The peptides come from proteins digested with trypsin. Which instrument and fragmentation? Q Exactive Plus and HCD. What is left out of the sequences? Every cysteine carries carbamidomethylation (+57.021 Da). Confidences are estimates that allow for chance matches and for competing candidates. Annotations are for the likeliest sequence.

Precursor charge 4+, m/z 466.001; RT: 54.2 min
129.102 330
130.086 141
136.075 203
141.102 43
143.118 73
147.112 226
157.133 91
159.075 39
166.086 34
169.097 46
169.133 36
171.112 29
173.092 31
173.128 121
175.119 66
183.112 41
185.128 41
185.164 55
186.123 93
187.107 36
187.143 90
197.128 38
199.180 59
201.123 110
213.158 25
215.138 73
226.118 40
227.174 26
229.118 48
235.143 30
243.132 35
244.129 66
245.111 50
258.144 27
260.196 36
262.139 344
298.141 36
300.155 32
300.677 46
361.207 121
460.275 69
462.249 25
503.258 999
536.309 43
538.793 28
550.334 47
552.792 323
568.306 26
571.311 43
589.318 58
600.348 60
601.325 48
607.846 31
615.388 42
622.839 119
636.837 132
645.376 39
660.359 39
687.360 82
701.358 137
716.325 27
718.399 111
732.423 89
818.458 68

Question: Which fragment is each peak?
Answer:
y1 +K	147.112
y2 +D	262.139
y3 +V	361.207
y4 +V	460.275
y5 +E	589.318
y6 +A	660.359
b8++	503.258
b9++ +V	552.792
b11++ +PA	636.837
b12++ +E	701.358
y1-H2O	129.102
y1-NH3	130.086
y2-H2O	244.129
y2-NH3	245.111
y5-H2O	571.311
int PA-CO	141.102
int PA	169.097
int VP-CO	169.133
int LT-CO	187.143
int VP	197.128
int EV-CO	201.123
int LT	215.138
int EV	229.118
int PAE	298.141
int AEV	300.155
immonium Y	136.075

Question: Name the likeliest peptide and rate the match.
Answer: ARYLTREDVPAEVVDK, 0.99

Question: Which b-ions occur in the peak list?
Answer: b8, b9, b11 and b12.

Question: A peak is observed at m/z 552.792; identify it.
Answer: m/z 552.792 is identified as b9++, representing the first 9 residues (ARYLTREDV), charge 2+.

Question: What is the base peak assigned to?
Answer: The ion b8++ gives the peak at m/z 503.258; it corresponds to the first 8 residues (ARYLTRED), charge 2+.

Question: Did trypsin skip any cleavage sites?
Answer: 2, located after R2 and R6.